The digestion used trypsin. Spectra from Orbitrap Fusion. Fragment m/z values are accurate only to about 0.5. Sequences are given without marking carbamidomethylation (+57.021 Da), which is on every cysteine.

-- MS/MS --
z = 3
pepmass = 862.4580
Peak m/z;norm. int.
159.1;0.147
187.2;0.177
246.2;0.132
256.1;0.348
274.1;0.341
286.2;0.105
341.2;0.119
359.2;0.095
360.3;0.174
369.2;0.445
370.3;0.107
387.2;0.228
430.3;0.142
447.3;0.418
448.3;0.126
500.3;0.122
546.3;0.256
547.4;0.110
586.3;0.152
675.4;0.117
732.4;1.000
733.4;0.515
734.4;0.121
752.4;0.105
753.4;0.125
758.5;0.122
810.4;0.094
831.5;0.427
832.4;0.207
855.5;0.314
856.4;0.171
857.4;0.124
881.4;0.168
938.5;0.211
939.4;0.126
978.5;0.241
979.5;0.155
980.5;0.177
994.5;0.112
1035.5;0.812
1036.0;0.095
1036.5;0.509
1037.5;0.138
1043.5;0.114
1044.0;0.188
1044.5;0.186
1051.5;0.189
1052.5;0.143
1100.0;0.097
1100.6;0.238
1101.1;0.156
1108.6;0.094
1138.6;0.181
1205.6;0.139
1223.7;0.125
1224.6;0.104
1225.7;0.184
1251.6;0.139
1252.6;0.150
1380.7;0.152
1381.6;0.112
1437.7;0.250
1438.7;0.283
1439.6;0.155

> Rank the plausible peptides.
DASLIQARPEGIEGIGFVGEVSNVK (99%)

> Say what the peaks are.
y2 246.2, y3 360.3, y4 447.3, y5 546.3, y6 675.4, y7 732.4, y8 831.5, y9 978.5, y10 1035.5, y12 1205.6, y15^2+ 753.4, y20^2+ 1044.0, y21^2+ 1100.6, b2 187.2, b3 274.1, b4 387.2, b5 500.3, b8 855.5, b11 1138.6, b12 1251.6, b13 1380.7, b14 1437.7, y4-NH3 430.3, b3-H2O 256.1, b4-H2O 369.2, a2 159.1, a4 359.2, b4-H2O iso1 370.3, y4 iso1 448.3, y5 iso1 547.4, y7 iso1 733.4, y8 iso1 832.4, b8 iso1 856.4, b13 iso1 1381.6

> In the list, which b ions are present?
b2, b3, b4, b5, b8, b11, b12, b13 and b14.

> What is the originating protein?
Acetylglutamate kinase (argB, Q116Q9), residues 134 to 158.